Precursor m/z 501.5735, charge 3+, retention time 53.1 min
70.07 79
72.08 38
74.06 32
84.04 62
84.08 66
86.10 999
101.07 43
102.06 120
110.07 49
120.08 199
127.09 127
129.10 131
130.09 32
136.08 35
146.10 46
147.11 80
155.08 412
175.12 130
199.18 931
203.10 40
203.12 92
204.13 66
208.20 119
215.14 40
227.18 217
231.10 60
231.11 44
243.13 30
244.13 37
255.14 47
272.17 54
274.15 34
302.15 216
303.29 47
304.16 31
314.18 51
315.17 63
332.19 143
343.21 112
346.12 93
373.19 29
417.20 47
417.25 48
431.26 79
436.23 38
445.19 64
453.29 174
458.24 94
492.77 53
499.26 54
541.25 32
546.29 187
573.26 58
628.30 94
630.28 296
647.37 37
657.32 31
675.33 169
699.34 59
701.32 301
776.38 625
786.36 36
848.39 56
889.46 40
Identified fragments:
ion	m/z
y(1) +R	175.12
y(2) +E	304.16
y(3) +I	417.25
y(4) +E	546.29
y(5) +E	675.33
b(4)	499.26
b(5) +E	628.30
b(6) +A	699.34
y(5)-H2O	657.32
y(6)-H2O	786.36
imm V	72.08
imm E-H2O	84.04
imm L/I	86.10
imm Q	101.07
imm E	102.06
First choice: RQVDEAEEEIER
Certainty: 0.99
Mods: none; Chemical formula: C60H99N19O26; Monoisotopic mass: 1501.7009 Da; Matched intensity: 26%; Backbone bonds with an ion: 8 of 11; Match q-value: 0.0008; From protein: Cingulin (Cgn, P59242); Protein positions: 1100-1111; Protein's organism: Mus musculus; Measured neutral mass: 1501.699 Da; Stretches of unproven order: R1-D4
Looks chimeric with: LITEDVQGK, charge 2, m/z 501.78; its peaks: y(1) 147.11, y(2) 204.13, b(2) 227.18, y(3) 332.19, y(4) 431.26, y(7) 776.38, y(8) 889.46

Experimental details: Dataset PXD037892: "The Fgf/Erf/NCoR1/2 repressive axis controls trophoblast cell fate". The origin of the sample is Mus musculus. Sample details: strain: TSGFP trophoblast stem cell line; material: trophoblast stem cells; genotype: Tbl1x-3xFlag overexpression; treatment: PD0325901; dose: 3 µM; extract: anti-FLAG co-immunoprecipitation of nuclear extract, on-bead digest; method: Q Exactive HF. The digest was prepared with trypsin. MS2 fragmentation method: HCD.